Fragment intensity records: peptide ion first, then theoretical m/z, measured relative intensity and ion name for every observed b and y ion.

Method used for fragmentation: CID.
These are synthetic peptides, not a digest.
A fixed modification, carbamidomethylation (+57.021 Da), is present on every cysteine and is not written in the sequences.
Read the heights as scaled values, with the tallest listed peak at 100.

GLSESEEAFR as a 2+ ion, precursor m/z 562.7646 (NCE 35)
171.113 7 b2
175.119 7 y1
258.145 10 b3
322.187 37 y2
326.158 1 y5²⁺
387.187 11 b4
393.224 26 y3
434.196 1 y7²⁺
474.219 11 b5
477.712 100 y8²⁺
522.267 34 y4
534.254 2 y9²⁺
603.262 11 b6
651.310 37 y5
732.305 12 b7
738.342 91 y6
803.342 25 b8
867.384 29 y7
950.410 22 b9
954.416 84 y8

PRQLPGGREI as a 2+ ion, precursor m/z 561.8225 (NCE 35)
254.161 46 b2
261.145 2 y2
266.148 2 y5²⁺
296.682 1 b5²⁺
314.674 2 y6²⁺
325.193 1 b6²⁺
371.216 1 y7²⁺
382.220 17 b3
431.754 98 b8²⁺
435.246 4 y8²⁺
474.267 21 y4
495.304 62 b4
496.275 73 b9²⁺
513.296 28 y9²⁺
531.289 19 y5
592.357 4 b5
628.341 100 y6
649.378 9 b6
706.399 12 b7
741.425 35 y7
862.501 1 b8
869.484 62 y8
991.543 1 b9
1025.585 1 y9

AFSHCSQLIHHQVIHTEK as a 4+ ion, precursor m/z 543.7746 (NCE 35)
172.092 1 y4³⁺
219.113 16 b2
222.106 1 b4²⁺
276.155 4 y2
302.121 2 b5²⁺
306.145 3 b3
314.177 4 y5²⁺
345.637 7 b6²⁺
363.711 3 y6²⁺
376.868 24 y9³⁺
377.203 24 y3
394.522 2 b10³⁺
409.666 18 b7²⁺
414.563 13 y10³⁺
427.740 12 y7²⁺
440.208 7 b11³⁺
443.204 16 b4
452.258 22 y11³⁺
466.208 21 b8²⁺
482.895 29 b12³⁺
496.270 50 y8²⁺
514.262 47 y4
515.917 54 b13³⁺
523.955 16 y13³⁺
553.612 3 b14³⁺
564.799 91 y9²⁺
577.298 25 y14³⁺
591.280 17 b10²⁺
621.341 73 y10²⁺
622.985 73 y15³⁺
627.346 39 y5
632.981 17 b16³⁺
651.995 1 y16³⁺
659.809 21 b11²⁺
675.995 96 b17³⁺
677.883 59 y11²⁺
690.266 5 b6
701.018 100 y17³⁺
723.838 23 b12²⁺
726.414 18 y6
741.912 12 y12²⁺
773.373 35 b13²⁺
785.428 20 y13²⁺
818.325 18 b7
829.915 19 b14²⁺
854.473 11 y7
865.444 44 y14²⁺
931.409 14 b8
991.532 4 y8
1044.493 7 b9
1128.591 1 y9
1181.552 2 b10
1318.611 1 b11

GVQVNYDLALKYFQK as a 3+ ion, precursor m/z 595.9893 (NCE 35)
275.171 1 y2
285.156 8 b3
357.203 1 y5²⁺
384.224 3 b4
413.745 1 y6²⁺
422.240 1 y3
449.263 1 y7²⁺
498.267 1 b5
505.805 1 y8²⁺
563.319 3 y9²⁺
585.303 1 y4
644.850 7 y10²⁺
661.330 1 b6
701.872 29 y11²⁺
713.398 1 y5
751.406 64 y12²⁺
756.398 1 b13²⁺
776.357 1 b7
815.435 100 y13²⁺
820.428 1 b14²⁺
826.482 1 y6
889.441 1 b8
897.519 1 y7
960.479 1 b9
1010.603 1 y8
1073.563 1 b10

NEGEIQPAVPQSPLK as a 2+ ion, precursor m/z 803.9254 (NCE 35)
244.093 2 b2
260.197 1 y2
301.114 1 b3
357.250 2 y3
420.253 1 y8²⁺
430.157 11 b4
444.282 2 y4
468.779 1 y9²⁺
532.809 1 y10²⁺
543.241 11 b5
572.340 1 y5
589.351 1 y11²⁺
669.393 100 y6
671.299 29 b6
682.383 3 y13²⁺
746.904 1 y14²⁺
768.352 6 b7
768.461 6 y7
839.389 4 b8
839.499 4 y8
936.551 82 y9
938.458 65 b9
1035.510 1 b10
1064.610 30 y10
1163.569 2 b11
1177.694 12 y11
1250.601 2 b12
1306.737 1 y12
1347.654 1 b13
1363.758 2 y13
1460.738 1 b14

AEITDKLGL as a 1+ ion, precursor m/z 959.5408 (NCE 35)
302.207 1 y3
314.171 2 b3
415.219 4 b4
430.302 9 y4
530.246 15 b5
545.329 4 y5
646.377 3 y6
658.341 21 b6
759.461 12 y7
771.425 100 b7
828.446 73 b8
888.504 1 y8

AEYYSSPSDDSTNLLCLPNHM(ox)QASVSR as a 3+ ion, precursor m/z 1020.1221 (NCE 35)
361.219 5 y3
364.150 51 b3
397.695 2 y7²⁺
448.251 6 y4
519.289 10 y5
523.246 3 y9²⁺
527.214 51 b4
571.772 58 y10²⁺
614.246 34 b5
628.314 30 y11²⁺
647.347 13 y6
701.278 100 b6
764.872 17 y13²⁺
794.383 21 y7
798.330 8 b7
821.414 10 y14²⁺
878.435 35 y15²⁺
885.362 14 b8
931.441 20 y8
972.475 32 y17²⁺
1000.389 14 b9
1045.484 9 y9
1087.502 14 y19²⁺
1115.416 10 b10
1132.992 30 b20²⁺
1142.537 13 y10
1206.510 21 b21²⁺
1255.621 20 y11
1303.496 2 b12
1306.057 4 b23²⁺
1348.108 46 y24²⁺
1349.573 42 b24²⁺
1415.652 6 y12
1417.539 1 b13
1442.624 10 b26²⁺
1494.161 2 y26²⁺
1530.623 2 b14
1643.707 10 b15
1803.738 8 b16
1916.822 9 b17

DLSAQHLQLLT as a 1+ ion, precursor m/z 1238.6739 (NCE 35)
387.187 1 b4
474.292 1 y4
515.246 1 b5
587.376 1 y5
652.305 9 b6
724.435 4 y6
765.389 24 b7
852.494 1 y7
893.448 31 b8
923.531 1 y8
1006.532 66 b9
1010.563 2 y9
1119.616 100 b10
1123.647 5 y10